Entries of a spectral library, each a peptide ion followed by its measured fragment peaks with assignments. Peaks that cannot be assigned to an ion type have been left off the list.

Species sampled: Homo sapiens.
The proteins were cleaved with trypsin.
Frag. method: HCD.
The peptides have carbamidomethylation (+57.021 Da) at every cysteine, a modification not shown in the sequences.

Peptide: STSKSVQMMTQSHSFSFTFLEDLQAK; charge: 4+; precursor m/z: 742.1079
110.072	5	H immonium
120.081	100	F immonium
129.102	18	y1-H2O+
130.086	4	y1-NH3+
147.113	6	y1+
161.092	4	a2+
189.087	5	b2+
201.123	6	y2-NH3+
215.139	6	internal-LE-CO
216.134	12	internal-SK
218.150	16	y2+
221.128	12	internal-FT-CO
225.099	5	internal-SH
233.165	12	internal-FL-CO
242.150	6	internal-LQ
243.133	6	internal-LE
245.077	6	internal-ED
249.123	5	internal-FT
261.160	5	internal-FL
328.198	8	y3-H2O+
329.180	12	y3-NH3+
340.150	5	internal-LED-H2O
346.209	12	y3+
357.177	8	internal-DLQ
358.159	11	internal-LED
459.292	24	y4+
491.246	5	b5+
572.305	6	b6-H2O+
574.320	39	y5+
590.316	7	b6+
685.352	11	y6-H2O+
703.362	87	y6+
718.374	11	b7+
760.844	5	b14++
761.346	5	b14++ isotope
816.447	51	y7+
825.375	4	b15-H2O++
825.875	5	b15-H2O++ isotope
834.380	5	b15++
834.881	7	b15++ isotope
849.409	9	b8+
868.889	9	b16-H2O++
869.391	19	b16-H2O++ isotope
877.896	9	b16++
878.397	13	b16++ isotope
951.428	4	b17++
951.929	8	b17++ isotope
963.515	19	y8+
980.452	8	b9+
992.950	12	b18-H2O++
1064.560	5	y9+
1066.984	7	b19-NH3++
Probability: 99%

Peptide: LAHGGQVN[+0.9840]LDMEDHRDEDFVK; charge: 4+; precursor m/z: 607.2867
101.072	15	Q immonium
102.056	27	E immonium
104.054	21	M immonium
110.072	44	H immonium
120.082	41	F immonium
129.103	65	y1-H2O+
130.087	29	y1-NH3+
147.114	56	y1+
197.130	11	y3++
201.125	38	internal-N[+0.9840]L-CO
229.119	14	internal-N[+0.9840]L
246.182	16	y2+
322.189	18	b3+
380.168	13	internal-HGGQ
389.697	14	b8++
393.252	23	y3+
523.260	54	y8++
564.292	79	b6+
645.292	18	y10++
663.360	27	b7+
710.814	38	y11++
759.323	13	y12-H2O++
768.328	100	y12++
778.391	32	b8+
824.868	24	y13++
882.391	34	y14++
Probability: 99%